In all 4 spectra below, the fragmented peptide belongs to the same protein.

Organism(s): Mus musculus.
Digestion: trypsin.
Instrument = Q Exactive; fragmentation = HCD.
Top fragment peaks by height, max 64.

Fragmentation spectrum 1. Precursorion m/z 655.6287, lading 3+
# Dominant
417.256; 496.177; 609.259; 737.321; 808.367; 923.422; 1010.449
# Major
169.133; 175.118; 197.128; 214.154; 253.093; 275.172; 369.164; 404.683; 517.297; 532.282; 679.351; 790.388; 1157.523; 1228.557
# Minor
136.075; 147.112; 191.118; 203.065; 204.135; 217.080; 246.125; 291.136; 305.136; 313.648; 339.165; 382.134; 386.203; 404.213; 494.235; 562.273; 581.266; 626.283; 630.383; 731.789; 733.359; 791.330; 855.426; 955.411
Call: DHENIQAFSDEFDK[+114.0429]R
Posterior probability: 99%
Peaks accounted for: 175.118 -> y_1 | 203.065 -> int(SD) | 253.093 -> b_2 | 305.136 -> b_5++ | 369.164 -> b_6++ | 382.134 -> b_3 | 404.683 -> b_7++ | 417.256 -> y_2 | 494.235 -> int(HENI) | 496.177 -> b_4 | 532.282 -> y_3 | 581.266 -> a_5 | 609.259 -> b_5 | 679.351 -> y_4 | 737.321 -> b_6 | 790.388 -> y_5-H2O | 791.330 -> b_7-NH3 | 808.367 -> b_7 | 923.422 -> y_6 | 955.411 -> b_8 | 1010.449 -> y_7 | 1157.523 -> y_8 | 1228.557 -> y_9

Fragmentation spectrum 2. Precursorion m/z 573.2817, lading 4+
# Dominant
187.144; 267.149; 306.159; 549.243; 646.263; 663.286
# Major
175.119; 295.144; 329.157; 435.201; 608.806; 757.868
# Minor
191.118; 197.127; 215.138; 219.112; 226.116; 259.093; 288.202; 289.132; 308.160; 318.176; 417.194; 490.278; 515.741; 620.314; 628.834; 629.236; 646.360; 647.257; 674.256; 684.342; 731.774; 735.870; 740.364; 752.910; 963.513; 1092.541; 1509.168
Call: FFQK[+114.0429]NNHLIEEINNEMR
Posterior probability: 99%
Peaks accounted for: 175.119 -> y_1 | 259.093 -> int(EE) | 267.149 -> a_2 | 289.132 -> y_2-NH3 | 295.144 -> b_2 | 306.159 -> y_2 | 417.194 -> y_3-H2O | 435.201 -> y_3 | 515.741 -> b_7++ | 549.243 -> y_4 | 620.314 -> b_9-NH3++ | 628.834 -> b_9++ | 646.263 -> y_5-NH3 | 663.286 -> y_5 | 684.342 -> b_10-H2O++ | 757.868 -> b_11++

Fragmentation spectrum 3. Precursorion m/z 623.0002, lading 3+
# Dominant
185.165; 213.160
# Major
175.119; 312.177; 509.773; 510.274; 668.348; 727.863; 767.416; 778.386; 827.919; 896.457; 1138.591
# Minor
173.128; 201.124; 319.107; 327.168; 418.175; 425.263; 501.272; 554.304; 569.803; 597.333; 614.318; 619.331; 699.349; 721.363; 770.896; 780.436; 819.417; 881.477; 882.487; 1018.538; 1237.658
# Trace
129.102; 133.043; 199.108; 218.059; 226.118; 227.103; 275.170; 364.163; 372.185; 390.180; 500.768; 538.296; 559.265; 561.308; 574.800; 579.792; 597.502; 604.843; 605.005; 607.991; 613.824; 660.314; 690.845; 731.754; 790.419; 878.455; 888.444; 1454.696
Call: VIVTGC[+57.0215]VK[+114.0429]EVNEIHR
Posterior probability: 99%
Peaks accounted for: 133.043 -> immonium C(cam) | 173.128 -> int(VT-CO) | 175.119 -> y_1 | 185.165 -> a_2 | 201.124 -> int(VT) | 213.160 -> b_2 | 218.059 -> int(GC[+57.0215]) | 312.177 -> y_2 | 319.107 -> int(TGC[+57.0215]) | 372.185 -> int(K[+114.0429]E) | 418.175 -> int(VTGC[+57.0215]) | 425.263 -> y_3 | 554.304 -> y_4 | 559.265 -> int(GC[+57.0215]VK[+114.0429]) | 569.803 -> y_8++ | 619.331 -> y_9++ | 668.348 -> y_5 | 690.845 -> y_10-NH3++ | 699.349 -> y_10++ | 727.863 -> y_11++ | 767.416 -> y_6 | 778.386 -> y_12++ | 827.919 -> y_13++ | 878.455 -> y_7-H2O | 896.457 -> y_7 | 1138.591 -> y_8 | 1237.658 -> y_9

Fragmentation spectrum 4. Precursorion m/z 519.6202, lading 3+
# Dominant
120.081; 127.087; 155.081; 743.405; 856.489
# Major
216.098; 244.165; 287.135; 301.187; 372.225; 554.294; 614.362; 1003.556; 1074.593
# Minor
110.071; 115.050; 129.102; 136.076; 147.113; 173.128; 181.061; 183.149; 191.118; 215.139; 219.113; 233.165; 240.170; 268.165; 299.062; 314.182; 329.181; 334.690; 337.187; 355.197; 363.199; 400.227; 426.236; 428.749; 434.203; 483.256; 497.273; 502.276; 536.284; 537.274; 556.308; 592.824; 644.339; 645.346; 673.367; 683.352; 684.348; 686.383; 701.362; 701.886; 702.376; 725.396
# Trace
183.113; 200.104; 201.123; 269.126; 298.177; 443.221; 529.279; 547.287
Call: GPLSQAFLEK[+114.0429]AGPK
Posterior probability: 99%
Peaks accounted for: 120.081 -> immonium F | 127.087 -> a_2 | 129.102 -> y_1-H2O | 147.113 -> y_1 | 155.081 -> b_2 | 173.128 -> int(LS-CO) | 183.113 -> int(LS-H2O) | 191.118 -> int(AF-CO) | 200.104 -> int(QA) | 201.123 -> int(LS) | 216.098 -> int(SQ) | 219.113 -> int(AF) | 240.170 -> a_3 | 244.165 -> y_2 | 268.165 -> b_3 | 269.126 -> int(SQA-H2O) | 287.135 -> int(SQA) | 298.177 -> int(PLS) | 301.187 -> y_3 | 314.182 -> int(K[+114.0429]A) | 329.181 -> int(LSQ) | 337.187 -> b_4-H2O | 355.197 -> b_4 | 363.199 -> y_6-H2O++ | 372.225 -> y_4 | 426.236 -> int(PLSQ) | 428.749 -> y_7++ | 434.203 -> int(SQAF) | 483.256 -> b_5 | 497.273 -> int(PLSQA) | 536.284 -> b_6-H2O | 554.294 -> b_6 | 556.308 -> int(LEK[+114.0429]A) | 592.824 -> y_10-H2O++ | 614.362 -> y_5 | 644.339 -> int(PLSQAF) | 645.346 -> y_11++ | 673.367 -> a_7 | 683.352 -> b_7-H2O | 701.362 -> b_7 | 701.886 -> y_12++ | 725.396 -> y_6-H2O | 743.405 -> y_6 | 856.489 -> y_7 | 1003.556 -> y_8 | 1074.593 -> y_9

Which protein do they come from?
Protein mono-ADP-ribosyltransferase PARP14 (Parp14, Q2EMV9).